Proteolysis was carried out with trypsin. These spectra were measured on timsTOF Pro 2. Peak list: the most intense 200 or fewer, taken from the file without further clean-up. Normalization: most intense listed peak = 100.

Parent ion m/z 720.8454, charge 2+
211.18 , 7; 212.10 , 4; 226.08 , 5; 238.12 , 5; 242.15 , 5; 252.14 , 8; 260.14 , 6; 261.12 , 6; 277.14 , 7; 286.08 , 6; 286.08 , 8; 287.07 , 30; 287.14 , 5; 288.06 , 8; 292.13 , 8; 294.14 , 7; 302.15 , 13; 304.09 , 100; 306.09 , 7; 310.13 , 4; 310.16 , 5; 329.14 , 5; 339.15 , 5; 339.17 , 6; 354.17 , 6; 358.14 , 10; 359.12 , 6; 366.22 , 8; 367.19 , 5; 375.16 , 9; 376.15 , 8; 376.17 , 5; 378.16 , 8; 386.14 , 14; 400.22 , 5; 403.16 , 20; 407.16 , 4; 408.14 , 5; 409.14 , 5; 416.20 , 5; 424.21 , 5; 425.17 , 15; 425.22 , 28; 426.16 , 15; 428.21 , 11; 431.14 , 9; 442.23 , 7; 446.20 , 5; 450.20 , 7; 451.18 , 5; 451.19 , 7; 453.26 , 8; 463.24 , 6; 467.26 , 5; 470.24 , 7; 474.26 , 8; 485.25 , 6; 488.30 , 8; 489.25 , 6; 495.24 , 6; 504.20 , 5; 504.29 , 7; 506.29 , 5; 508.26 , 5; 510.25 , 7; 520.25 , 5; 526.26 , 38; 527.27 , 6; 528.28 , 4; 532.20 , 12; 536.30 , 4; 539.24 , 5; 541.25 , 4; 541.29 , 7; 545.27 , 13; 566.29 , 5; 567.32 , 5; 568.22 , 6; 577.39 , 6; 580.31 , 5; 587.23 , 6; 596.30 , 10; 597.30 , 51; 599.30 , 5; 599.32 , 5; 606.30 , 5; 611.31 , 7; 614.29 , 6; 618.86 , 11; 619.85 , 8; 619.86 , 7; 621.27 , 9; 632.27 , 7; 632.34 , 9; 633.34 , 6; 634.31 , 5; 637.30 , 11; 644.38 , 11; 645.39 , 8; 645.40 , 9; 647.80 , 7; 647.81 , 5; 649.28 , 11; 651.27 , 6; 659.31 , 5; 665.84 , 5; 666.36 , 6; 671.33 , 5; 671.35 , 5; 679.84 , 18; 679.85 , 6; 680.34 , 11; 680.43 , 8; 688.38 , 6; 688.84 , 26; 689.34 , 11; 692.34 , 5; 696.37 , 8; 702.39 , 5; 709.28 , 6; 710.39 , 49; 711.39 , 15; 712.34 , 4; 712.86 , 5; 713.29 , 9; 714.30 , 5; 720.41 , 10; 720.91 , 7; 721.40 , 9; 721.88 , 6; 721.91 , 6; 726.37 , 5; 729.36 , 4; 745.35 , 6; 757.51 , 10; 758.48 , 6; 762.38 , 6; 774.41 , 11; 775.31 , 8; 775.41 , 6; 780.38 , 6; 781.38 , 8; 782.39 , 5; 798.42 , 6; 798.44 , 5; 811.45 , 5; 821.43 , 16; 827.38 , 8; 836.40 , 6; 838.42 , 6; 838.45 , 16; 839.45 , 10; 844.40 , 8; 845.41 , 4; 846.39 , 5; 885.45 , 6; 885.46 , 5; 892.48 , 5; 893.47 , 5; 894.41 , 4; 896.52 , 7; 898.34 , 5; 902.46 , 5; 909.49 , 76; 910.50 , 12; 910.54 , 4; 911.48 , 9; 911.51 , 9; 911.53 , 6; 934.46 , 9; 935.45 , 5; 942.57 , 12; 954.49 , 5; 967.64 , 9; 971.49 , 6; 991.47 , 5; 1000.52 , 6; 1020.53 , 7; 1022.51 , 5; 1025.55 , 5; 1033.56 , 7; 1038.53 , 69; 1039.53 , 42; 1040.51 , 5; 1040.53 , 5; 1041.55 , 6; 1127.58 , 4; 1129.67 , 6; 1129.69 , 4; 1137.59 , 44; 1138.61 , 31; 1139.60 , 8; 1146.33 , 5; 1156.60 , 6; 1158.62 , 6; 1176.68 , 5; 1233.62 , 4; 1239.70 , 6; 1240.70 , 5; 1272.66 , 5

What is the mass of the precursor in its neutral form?
Result 1439.676 Da; calc: (m/z − 1.00728) × 2.

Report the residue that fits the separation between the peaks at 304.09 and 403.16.
Spacing 99.07 -> valine (V), residue mass 99.07.

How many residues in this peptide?
Residue count: 12.

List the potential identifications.
(fo)-QM(ox)VEAQLATFMK
Confidence: fairly high

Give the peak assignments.
242.15 QL internal; 260.14 y2-H2O; 286.08 b2-H2O; 287.07 b2-NH3; 304.09 b2; 329.14 EAQ internal; 358.14 M(ox)VE-H2O internal; 375.16 a3; 376.15 M(ox)VE internal; 386.14 b3-NH3; 403.16 b3; 425.22 y3; 428.21 VEAQ internal; 508.26 y4-H2O; 526.26 y4; 527.27 y4 13C; 532.20 b4; 597.30 y5; 634.31 y11-NH3(2+); 688.84 p-CH4SO(2+); 689.34 p-CH4SO(2+) 13C; 710.39 y6; 711.39 y6 13C; 712.34 p-NH3(2+); 713.29 b6-H2O; 780.38 b7-CH4SO; 821.43 y7-NH3; 838.45 y7; 839.45 y7 13C; 909.49 y8; 910.50 y8 13C; 911.51 y8 13C2; 1020.53 y9-H2O; 1038.53 y9; 1039.53 y9 13C; 1040.53 y9 13C2; 1137.59 y10; 1138.61 y10 13C

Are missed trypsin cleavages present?
None.

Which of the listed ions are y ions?
y3, y4, y5, y6, y7, y8, y9 and y10.

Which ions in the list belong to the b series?
b2, b3 and b4.

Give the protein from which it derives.
Protein S100-A9 (S100a9, P31725), residues 40 to 51.